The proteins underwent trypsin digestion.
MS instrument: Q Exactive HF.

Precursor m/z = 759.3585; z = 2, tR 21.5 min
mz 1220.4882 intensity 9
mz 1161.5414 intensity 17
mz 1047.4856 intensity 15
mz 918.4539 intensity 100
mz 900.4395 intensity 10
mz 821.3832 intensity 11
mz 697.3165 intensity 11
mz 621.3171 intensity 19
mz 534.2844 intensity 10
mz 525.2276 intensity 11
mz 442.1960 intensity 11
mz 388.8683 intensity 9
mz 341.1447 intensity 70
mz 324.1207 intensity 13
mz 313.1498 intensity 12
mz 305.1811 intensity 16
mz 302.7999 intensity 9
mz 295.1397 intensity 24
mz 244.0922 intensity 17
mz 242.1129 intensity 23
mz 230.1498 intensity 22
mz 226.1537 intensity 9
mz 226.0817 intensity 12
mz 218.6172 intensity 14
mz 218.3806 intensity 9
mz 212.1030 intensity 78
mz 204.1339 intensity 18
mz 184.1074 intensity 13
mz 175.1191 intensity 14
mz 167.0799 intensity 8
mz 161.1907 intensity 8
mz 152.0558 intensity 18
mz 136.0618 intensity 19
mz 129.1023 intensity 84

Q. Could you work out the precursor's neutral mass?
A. M = (m/z − 1.00728) × 2 = 1516.702 Da.

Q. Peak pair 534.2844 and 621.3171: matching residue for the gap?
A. Peak-to-peak difference 87.0327; matches serine (S), residue mass 87.0320.

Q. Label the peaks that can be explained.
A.
mz,ion
204.1339,y2
305.1811,y3
534.2844,y6
621.3171,y7
918.4539,y10
1047.4856,y11
1161.5414,y12
697.3165,b7
900.4395,y10-H2O
242.1129,b3-H2O
295.1397,int. TPN-H2O
313.1498,int. TPN
341.1447,int. PNE

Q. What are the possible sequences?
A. ASTPNEPAESGTATKG, very strong, 99%